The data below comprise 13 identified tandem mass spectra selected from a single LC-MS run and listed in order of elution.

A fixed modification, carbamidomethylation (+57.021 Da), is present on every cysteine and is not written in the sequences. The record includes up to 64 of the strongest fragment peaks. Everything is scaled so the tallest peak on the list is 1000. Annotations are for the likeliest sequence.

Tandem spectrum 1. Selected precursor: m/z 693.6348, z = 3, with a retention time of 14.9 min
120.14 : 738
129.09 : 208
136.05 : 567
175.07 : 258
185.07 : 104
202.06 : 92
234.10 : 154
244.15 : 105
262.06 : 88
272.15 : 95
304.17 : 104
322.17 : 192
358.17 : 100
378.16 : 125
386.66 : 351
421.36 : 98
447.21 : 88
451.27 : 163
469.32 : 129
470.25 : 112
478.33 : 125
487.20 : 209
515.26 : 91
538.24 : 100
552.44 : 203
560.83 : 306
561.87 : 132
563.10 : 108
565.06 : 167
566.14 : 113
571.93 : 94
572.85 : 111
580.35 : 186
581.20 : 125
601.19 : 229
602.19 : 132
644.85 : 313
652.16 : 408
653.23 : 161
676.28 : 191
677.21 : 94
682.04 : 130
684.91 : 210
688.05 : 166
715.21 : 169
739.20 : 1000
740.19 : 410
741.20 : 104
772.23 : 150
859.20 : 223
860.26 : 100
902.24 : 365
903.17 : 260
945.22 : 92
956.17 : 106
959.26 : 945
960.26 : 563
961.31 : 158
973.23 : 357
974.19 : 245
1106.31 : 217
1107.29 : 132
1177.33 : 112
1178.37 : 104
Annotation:
- imm F, 120.14
- imm Y, 136.05
- y1, 175.07
- y2, 304.17
- b6++, 358.17
- b7++, 386.66
- b9++ or b4, 487.20
- b10++, 560.83
- y4, 565.06
- b5, 601.19
- y5, 652.16
- y5 isotope, 653.23
- b6, 715.21
- y6, 739.20
- y6 isotope, 740.19
- b7, 772.23
- b8, 859.20
- b8 isotope, 860.26
- y7, 902.24
- y7 isotope, 903.17
- y8, 959.26
- y8 isotope, 960.26
- b9, 973.23
- b9 isotope, 974.19
- y9, 1106.31
- y9 isotope, 1107.29
- b11, 1177.33
- b11 isotope, 1178.37
Match: RDSQNNGSNFGYSSNFER [0.99]
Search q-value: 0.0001
Protein: Eukaryotic initiation factor 4B (eIF4B, Q7PLL3)
Stretches of unproven order: R1-N5, N15-F16

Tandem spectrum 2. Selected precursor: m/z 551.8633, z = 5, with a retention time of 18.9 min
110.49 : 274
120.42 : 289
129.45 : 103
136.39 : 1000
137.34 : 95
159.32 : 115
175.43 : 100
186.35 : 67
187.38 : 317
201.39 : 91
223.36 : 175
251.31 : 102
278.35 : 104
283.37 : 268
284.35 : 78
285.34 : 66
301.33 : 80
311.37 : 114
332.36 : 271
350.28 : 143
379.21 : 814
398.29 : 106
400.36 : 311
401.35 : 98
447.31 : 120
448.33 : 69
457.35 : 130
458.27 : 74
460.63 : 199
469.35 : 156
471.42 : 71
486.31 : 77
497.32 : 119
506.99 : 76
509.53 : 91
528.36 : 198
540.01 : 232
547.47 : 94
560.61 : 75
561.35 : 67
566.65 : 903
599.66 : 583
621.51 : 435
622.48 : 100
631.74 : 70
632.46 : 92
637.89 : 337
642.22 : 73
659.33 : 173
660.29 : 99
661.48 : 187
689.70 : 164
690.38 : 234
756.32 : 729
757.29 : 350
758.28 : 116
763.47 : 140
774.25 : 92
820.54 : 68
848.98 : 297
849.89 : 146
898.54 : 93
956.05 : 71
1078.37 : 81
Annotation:
- imm Y, 136.39
- b2, 187.38
- b3, 350.28
- y3, 400.36
- y3 isotope, 401.35
- y7++, 447.31
- y12+++, 460.63
- b4, 497.32
- y13+++, 509.53
- y4, 528.36
- y10++, 540.01
- y14+++, 547.47
- y15+++, 566.65
- y16+++, 599.66
- y11++, 621.51
- y17+++, 637.89
- y5, 659.33
- y18+++ or b18-H2O+++, 661.48
- b12++ or y12++, 689.70
- y6, 756.32
- y6 isotope, 757.29
- y13++, 763.47
- b6, 774.25
- y14++, 820.54
- y15++, 848.98
- y16++, 898.54
- y17++, 956.05
- y10, 1078.37
Match: VSYFYNADVGNFHYGAGHPMKPQR [0.99]
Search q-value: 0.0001
Protein: Histone deacetylase (HDAC3, Q9VNC2)
Stretches of unproven order: V1-S2, Y5-N6, G15-G17, P22-R24

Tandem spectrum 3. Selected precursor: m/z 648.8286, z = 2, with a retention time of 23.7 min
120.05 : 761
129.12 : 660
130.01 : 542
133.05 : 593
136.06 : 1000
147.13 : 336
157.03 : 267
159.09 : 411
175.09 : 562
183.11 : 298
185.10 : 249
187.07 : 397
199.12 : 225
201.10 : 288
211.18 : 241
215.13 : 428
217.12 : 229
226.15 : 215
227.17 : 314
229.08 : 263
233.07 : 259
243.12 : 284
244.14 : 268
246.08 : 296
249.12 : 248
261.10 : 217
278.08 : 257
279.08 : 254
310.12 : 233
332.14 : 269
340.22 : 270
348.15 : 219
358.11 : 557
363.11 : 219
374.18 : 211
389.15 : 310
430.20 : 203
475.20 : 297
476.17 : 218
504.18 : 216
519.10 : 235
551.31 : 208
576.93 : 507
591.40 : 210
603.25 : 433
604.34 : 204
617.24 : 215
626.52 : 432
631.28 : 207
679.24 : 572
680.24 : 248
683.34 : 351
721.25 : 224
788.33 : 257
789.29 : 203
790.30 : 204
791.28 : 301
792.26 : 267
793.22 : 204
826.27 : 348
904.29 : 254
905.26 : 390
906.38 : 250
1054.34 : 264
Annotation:
- imm F, 120.05
- y1-H2O, 129.12
- imm Y, 136.06
- y1, 147.13
- a2, 215.13
- b2, 243.12
- y2, 261.10
- b3-H2O or y6++, 340.22
- y3, 348.15
- b3, 358.11
- y6, 679.24
- y6 isotope, 680.24
- y7, 826.27
- y9, 1054.34
Match: LEDLFPYASNK [0.99]
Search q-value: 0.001
Protein: JIL-1 anchoring and stabilizing protein, isoform A (Jasper, Q9VAA9)
Stretches of unproven order: L1-E2, P6-A8

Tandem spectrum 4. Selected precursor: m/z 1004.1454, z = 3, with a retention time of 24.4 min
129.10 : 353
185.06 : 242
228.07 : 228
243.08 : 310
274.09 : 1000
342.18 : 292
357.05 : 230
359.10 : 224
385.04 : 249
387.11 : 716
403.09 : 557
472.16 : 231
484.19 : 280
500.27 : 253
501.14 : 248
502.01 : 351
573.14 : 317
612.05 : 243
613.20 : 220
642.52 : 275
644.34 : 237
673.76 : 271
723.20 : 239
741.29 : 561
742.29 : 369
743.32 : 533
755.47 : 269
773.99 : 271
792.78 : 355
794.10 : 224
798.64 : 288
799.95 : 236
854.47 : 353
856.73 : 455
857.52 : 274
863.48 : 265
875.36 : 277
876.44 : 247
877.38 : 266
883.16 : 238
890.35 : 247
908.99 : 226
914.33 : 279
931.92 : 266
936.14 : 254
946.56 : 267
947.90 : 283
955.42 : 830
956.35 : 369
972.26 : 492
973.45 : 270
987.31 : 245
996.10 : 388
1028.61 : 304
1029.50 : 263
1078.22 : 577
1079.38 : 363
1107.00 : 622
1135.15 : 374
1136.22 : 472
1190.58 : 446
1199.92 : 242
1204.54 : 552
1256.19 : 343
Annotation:
- y1-H2O, 129.10
- b3, 274.09
- a4, 359.10
- b4, 387.11
- b5, 500.27
- y10++, 642.52
- y13++, 792.78
- y20+++, 799.95
- y14++, 856.73
- y22+++, 875.36
- y15++, 914.33
- b24+++, 931.92
- b9, 955.42
- b9 isotope, 956.35
- y17++, 1028.61
- y18++, 1078.22
- y19++, 1135.15
- y21++, 1256.19
Match: SGELINQNVDLDKPGFAQFYCVHCAK [0.90]
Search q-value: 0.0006
Protein: Zinc finger protein 593 homolog (CG3224, Q9W3Y0)
Stretches of unproven order: S1-E3, D10-L11, P14-F16, A17-C24, A25-K26

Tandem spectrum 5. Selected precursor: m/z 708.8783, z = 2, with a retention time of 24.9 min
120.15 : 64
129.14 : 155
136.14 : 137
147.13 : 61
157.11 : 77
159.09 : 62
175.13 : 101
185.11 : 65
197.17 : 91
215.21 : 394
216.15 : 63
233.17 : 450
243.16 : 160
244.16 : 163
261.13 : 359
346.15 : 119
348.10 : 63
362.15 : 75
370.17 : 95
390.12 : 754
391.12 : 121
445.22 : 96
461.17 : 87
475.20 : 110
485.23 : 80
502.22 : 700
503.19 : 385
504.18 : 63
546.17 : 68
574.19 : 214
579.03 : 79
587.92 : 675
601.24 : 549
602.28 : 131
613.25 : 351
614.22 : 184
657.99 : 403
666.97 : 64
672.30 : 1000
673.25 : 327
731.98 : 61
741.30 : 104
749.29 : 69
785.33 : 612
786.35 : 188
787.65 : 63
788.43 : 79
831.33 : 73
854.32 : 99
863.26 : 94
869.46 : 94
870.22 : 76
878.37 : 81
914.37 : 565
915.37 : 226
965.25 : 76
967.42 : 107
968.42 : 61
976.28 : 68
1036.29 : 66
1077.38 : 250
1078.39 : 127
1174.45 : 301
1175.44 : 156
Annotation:
- imm Y, 136.14
- y1-H2O, 157.11
- y1, 175.13
- b2, 243.16
- y3, 346.15
- y4, 445.22
- a4, 475.20
- y5, 502.22
- y11++, 587.92
- y6, 601.24
- y6 isotope, 602.28
- y7, 672.30
- y7 isotope, 673.25
- y8, 785.33
- y8 isotope, 786.35
- y9, 914.37
- y10, 1077.38
- y10 isotope, 1078.39
- y11, 1174.45
- y11 isotope, 1175.44
Match: ELPYEIAVGVNGR [0.99]
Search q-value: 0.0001
Protein: Exosome complex component RRP40 (Rrp40, Q8IPX7)
Stretches of unproven order: E1-L2, N11-G12

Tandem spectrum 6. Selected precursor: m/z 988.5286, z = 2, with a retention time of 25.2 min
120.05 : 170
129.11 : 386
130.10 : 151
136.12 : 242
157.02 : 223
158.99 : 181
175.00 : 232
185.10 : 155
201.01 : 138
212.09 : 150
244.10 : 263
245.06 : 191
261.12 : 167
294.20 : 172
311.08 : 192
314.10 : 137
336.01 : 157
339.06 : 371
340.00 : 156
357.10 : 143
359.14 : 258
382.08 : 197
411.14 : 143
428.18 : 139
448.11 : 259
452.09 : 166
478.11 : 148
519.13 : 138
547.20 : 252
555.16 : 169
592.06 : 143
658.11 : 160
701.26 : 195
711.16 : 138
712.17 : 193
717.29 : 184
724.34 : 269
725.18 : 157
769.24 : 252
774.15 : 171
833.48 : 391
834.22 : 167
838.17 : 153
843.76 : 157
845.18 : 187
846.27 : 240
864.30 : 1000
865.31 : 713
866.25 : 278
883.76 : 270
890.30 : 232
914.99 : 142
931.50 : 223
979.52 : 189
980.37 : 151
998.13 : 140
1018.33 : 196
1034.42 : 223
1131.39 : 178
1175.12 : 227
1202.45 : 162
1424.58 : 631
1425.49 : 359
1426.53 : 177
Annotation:
- y1-H2O, 157.02
- y1, 175.00
- b2, 212.09
- b3, 311.08
- b4, 448.11
- a5, 519.13
- b5, 547.20
- y15++, 833.48
- y8, 890.30
- y17++, 931.50
- precursor-H2O++, 979.52
- y9, 1018.33
- y10, 1131.39
- y11, 1202.45
Match: NPVHVNLALQCIANIGSR [0.99]
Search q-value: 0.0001
Stretches of unproven order: N6-L7, C11-S17

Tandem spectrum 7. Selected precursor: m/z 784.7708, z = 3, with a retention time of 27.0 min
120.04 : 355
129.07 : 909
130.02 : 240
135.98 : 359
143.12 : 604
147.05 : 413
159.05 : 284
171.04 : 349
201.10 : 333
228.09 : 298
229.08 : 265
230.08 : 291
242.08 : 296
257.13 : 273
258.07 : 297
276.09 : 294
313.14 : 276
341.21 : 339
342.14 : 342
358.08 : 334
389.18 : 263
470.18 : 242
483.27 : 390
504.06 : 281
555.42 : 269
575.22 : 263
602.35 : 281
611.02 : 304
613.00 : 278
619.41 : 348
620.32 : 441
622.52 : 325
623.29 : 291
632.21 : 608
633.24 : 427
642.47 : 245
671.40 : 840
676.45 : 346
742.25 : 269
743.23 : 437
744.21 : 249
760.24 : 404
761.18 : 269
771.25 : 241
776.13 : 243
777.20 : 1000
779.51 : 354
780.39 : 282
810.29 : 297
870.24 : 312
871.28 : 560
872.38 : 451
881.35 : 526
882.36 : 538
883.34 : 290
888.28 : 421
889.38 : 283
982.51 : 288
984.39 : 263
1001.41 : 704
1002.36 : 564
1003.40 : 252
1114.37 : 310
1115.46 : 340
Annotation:
- y1, 147.05
- b2, 171.04
- b3, 228.09
- y2-H2O, 258.07
- y2, 276.09
- a4, 313.14
- b4, 341.21
- y3, 389.18
- y4, 504.06
- y5, 575.22
- b12++, 620.32
- y6, 632.21
- y18+++, 671.40
- b13++, 676.45
- y7-H2O, 742.25
- y7, 760.24
- b8, 810.29
- b9, 881.35
- y8, 888.28
- b10, 982.51
- y9-NH3, 984.39
- y9, 1001.41
- y9 isotope, 1002.36
- y10, 1114.37
Match: AVGLKPMLATQQLLQQGADIEK [0.99]
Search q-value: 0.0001
Protein: Toutatis, isoform E (tou, A8DYA3)
Stretches of unproven order: A1-V2, K5-L8

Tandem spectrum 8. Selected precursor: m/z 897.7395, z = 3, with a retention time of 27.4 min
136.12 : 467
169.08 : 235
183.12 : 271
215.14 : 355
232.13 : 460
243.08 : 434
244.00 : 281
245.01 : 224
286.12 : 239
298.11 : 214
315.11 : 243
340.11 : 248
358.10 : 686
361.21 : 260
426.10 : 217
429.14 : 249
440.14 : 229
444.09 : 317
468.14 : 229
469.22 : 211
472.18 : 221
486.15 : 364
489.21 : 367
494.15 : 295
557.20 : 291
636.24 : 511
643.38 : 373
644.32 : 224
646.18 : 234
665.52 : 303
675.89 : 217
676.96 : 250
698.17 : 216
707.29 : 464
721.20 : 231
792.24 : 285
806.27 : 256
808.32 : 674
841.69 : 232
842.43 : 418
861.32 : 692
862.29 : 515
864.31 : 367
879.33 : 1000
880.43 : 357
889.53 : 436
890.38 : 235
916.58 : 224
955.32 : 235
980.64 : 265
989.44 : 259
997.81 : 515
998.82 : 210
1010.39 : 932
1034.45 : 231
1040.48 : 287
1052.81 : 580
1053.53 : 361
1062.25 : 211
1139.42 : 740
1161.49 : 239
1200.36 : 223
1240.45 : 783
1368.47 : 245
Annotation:
- imm Y, 136.12
- y6++, 361.21
- b4, 426.10
- y4, 494.15
- b12++, 665.52
- b7, 698.17
- y6, 721.20
- y7, 792.24
- b8, 861.32
- y8, 955.32
- y16++, 997.81
- b10-H2O, 1053.53
- b11 or b21-NH3++, 1200.36
Match: RPDGTGNYPLEEYDEYANLMSTR [0.90]
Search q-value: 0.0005
Stretches of unproven order: R1-G4, T5-N7, P9-E12, Y13-E15, N18-L19, M20-R23

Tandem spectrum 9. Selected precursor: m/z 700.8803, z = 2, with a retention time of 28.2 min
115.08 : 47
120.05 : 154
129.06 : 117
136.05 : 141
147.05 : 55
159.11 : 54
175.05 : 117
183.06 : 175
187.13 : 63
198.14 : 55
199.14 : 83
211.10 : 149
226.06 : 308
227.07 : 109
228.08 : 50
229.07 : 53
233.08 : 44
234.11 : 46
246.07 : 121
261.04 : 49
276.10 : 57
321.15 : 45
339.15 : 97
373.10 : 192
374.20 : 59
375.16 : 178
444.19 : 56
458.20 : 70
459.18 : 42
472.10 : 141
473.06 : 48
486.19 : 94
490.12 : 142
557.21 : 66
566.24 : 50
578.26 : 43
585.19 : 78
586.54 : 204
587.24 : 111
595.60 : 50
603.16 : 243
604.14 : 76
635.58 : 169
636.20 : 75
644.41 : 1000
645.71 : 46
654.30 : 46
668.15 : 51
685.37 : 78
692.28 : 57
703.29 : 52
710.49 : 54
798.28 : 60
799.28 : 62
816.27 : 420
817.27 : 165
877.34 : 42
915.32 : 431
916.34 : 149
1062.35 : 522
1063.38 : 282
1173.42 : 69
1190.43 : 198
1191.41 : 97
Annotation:
- imm F, 120.05
- y1, 175.05
- a2, 183.06
- b2, 211.10
- y2-NH3, 229.07
- y2, 246.07
- b3-H2O, 321.15
- b3, 339.15
- y3, 375.16
- y4-H2O, 472.10
- b4, 486.19
- y4, 490.12
- a5, 557.21
- y10++, 595.60
- y5, 603.16
- y5 isotope, 604.14
- y11++, 644.41
- y7-NH3, 799.28
- y7, 816.27
- y7 isotope, 817.27
- y8, 915.32
- y8 isotope, 916.34
- y9, 1062.35
- y9 isotope, 1063.38
- y10-NH3, 1173.42
- y10, 1190.43
- y10 isotope, 1191.41
Match: LPQFVNVLDEAR [0.99]
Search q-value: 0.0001
Stretches of unproven order: N6-V7

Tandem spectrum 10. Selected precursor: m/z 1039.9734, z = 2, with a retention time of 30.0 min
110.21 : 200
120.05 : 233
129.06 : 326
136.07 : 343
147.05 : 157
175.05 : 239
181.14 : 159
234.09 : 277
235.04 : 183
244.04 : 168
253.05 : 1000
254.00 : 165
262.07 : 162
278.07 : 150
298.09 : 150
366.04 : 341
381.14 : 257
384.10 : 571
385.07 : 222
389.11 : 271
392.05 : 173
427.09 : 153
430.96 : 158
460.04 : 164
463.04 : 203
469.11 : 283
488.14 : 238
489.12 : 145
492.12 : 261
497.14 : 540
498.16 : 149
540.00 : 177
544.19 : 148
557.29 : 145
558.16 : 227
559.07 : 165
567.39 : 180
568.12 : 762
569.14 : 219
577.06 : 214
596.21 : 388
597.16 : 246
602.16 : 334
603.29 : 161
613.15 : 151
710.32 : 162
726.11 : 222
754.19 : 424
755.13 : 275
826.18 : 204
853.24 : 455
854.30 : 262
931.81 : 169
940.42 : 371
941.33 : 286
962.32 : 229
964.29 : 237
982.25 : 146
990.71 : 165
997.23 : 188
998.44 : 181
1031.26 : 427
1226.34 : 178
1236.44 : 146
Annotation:
- imm F, 120.05
- y1-H2O, 129.06
- y1, 147.05
- y2, 234.09
- b2, 253.05
- b3-H2O, 366.04
- y3, 381.14
- b3, 384.10
- a4, 469.11
- b4, 497.14
- b4 isotope, 498.16
- b5, 568.12
- b5 isotope, 569.14
- y5, 596.21
- b6, 754.19
- b7, 853.24
- b7 isotope, 854.30
- precursor-H2O++, 1031.26
- y10, 1226.34
Match: HDMLAWVNDCLQSQFSK [0.99]
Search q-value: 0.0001
Stretches of unproven order: H1-D2, N8-Q12, S13-Q14

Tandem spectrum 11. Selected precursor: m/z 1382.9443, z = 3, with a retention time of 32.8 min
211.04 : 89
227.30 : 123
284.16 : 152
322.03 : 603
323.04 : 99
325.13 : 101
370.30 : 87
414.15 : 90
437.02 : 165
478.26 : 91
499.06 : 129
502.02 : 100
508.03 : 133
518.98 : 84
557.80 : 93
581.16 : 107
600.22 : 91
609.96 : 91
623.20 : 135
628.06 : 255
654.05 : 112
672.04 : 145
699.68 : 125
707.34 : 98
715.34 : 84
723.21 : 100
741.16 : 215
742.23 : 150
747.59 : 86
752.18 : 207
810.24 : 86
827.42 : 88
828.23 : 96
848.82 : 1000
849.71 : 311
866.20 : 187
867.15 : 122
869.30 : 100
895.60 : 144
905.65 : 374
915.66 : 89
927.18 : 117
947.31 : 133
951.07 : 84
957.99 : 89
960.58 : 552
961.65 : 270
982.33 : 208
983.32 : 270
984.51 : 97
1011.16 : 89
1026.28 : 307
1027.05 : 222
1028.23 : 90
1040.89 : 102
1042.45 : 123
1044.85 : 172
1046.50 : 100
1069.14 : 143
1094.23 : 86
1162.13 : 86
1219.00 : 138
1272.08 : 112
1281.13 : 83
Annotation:
- b2, 211.04
- y2, 322.03
- y3, 437.02
- y4, 508.03
- y5, 623.20
- y11++, 707.34
- y6, 752.18
- y13++, 848.82
- y7, 866.20
- y7 isotope, 867.15
- b8, 869.30
- y14++, 905.65
- b9, 982.33
- y8, 1026.28
- b20++, 1040.89
- y20++, 1219.00
Match: LPEPSESEISPINTESPGNTEELPWCNICNEDADFR [0.90]
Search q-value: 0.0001
Protein: IP09819p (Dmel\CG15602, Q4QQ70)
Stretches of unproven order: L1-P2, E3-E8, S10-S16, P17-T20, P24-W25, C26-I28, F35-R36

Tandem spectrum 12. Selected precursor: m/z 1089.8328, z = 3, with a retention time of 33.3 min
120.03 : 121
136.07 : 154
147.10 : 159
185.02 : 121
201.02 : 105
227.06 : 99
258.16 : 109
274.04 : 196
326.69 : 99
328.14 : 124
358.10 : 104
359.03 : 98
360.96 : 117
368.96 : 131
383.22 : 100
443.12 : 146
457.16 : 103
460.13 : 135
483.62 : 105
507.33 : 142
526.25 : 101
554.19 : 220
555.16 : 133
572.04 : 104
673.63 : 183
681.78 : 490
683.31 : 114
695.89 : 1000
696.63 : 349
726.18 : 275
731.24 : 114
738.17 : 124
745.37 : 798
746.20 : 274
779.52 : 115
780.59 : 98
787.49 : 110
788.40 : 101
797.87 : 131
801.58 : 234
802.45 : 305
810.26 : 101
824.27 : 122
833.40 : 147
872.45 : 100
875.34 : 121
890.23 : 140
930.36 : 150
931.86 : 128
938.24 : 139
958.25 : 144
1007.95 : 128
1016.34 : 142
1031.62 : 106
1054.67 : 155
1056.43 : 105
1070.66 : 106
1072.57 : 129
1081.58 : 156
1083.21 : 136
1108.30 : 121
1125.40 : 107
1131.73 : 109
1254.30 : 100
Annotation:
- imm F, 120.03
- imm Y, 136.07
- y1, 147.10
- b3, 274.04
- y3, 457.16
- y4, 554.19
- y5, 683.31
- b12++, 695.89
- b13++, 745.37
- y13++, 833.40
- y14++, 890.23
- y16++, 1007.95
- y17++, 1081.58
- y8, 1108.30
Match: ASDLEGKEFEFHVIPMVDDFDYEPFYK [0.90]
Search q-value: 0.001
Protein: ATP-dependent DNA helicase 2 subunit 1 (Irbp, Q23976)
Stretches of unproven order: A1-D3, L4-E10, P15-D19, F20-Y22, F25-Y26

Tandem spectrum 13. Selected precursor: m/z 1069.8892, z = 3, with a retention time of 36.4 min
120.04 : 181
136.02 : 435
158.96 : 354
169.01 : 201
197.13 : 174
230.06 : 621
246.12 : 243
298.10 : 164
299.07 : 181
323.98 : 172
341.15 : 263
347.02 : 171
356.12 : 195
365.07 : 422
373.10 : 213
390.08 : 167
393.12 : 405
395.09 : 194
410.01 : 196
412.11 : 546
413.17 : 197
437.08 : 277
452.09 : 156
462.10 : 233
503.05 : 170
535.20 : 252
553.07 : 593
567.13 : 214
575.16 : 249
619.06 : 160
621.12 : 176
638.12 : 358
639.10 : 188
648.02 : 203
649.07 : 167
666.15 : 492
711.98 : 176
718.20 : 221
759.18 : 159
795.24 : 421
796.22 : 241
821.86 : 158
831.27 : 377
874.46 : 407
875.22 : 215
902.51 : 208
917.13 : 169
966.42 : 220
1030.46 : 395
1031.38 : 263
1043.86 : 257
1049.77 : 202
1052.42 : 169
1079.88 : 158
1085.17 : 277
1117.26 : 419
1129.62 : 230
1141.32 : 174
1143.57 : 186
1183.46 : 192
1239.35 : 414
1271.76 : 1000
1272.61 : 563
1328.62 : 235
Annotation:
- imm Y, 136.02
- b2, 158.96
- b4++, 197.13
- b3, 230.06
- y3-NH3, 356.12
- a4, 365.07
- y3, 373.10
- b4, 393.12
- b5, 553.07
- b6, 666.15
- y6, 718.20
- y7, 831.27
- y15++, 874.46
- y8, 902.51
- y9, 1030.46
- y9 isotope, 1031.38
- y18++, 1052.42
- y19++, 1117.26
- y10, 1143.57
- y22++, 1271.76
- y23++ or b12-NH3, 1328.62
Match: TGAYCIPVLEQIDPTKDYIQALVM(ox)VPTR [0.99]
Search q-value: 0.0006
Protein: ATP-dependent RNA helicase me31b (me31B, P23128)
Stretches of unproven order: T1-G2, P7-L9, Q11-D13, P14-Y18, V23-V25, P26-R28

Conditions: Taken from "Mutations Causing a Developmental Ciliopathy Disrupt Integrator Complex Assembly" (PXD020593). Organisms in this study: Drosophila melanogaster and Homo sapiens. Sample conditions: strain: S2. Enzymatic digestion was performed using trypsin. Acquisition instrument: Orbitrap Fusion. Low-resolution MS/MS; allow 0.5 m/z on fragment masses.